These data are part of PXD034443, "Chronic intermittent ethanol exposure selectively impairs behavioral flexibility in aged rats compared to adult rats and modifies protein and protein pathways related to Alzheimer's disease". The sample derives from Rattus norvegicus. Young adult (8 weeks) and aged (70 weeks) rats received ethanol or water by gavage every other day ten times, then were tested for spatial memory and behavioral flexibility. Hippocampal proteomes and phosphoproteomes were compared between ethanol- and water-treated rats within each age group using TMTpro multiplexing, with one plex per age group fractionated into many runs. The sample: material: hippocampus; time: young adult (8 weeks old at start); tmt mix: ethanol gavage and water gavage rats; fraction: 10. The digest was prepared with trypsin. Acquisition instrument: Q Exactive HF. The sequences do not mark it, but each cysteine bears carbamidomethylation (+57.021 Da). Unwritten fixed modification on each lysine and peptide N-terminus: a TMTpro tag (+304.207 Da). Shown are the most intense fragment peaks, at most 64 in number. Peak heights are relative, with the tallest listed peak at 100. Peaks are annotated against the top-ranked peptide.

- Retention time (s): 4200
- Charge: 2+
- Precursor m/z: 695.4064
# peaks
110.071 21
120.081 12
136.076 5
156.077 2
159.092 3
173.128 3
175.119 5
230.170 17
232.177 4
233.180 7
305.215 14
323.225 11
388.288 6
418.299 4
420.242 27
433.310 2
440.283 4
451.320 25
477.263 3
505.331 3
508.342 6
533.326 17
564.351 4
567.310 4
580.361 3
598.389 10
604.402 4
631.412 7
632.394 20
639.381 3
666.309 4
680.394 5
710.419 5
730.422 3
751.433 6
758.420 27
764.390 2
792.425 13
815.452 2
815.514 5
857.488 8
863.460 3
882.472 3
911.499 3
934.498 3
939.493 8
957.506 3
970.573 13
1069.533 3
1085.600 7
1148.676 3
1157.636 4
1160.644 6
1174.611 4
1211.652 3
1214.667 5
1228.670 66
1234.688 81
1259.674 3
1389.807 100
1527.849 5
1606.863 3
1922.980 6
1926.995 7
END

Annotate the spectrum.
* 451.320 = y1 +K
* 508.342 = y2 +G
* 639.381 = y3 +M
* 710.419 = y4 +A
* 970.573 = y6 +FI
* 420.242 = b1 +N(+0.98)
* 567.310 = b2 +F
* 680.394 = b3 +I
* 751.433 = b4 +A
* 882.472 = b5 +M
* 939.493 = b6 +G
* 433.310 = y1-H2O
* 911.499 = a6
* 1389.807 = precursor
* 120.081 = immonium F
* 305.215 = whole tag

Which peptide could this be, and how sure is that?
1. N(+0.98)FIAMGK (99%)

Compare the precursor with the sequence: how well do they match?
Theoretical m/z = 695.4064, thus error = 0.0 ppm.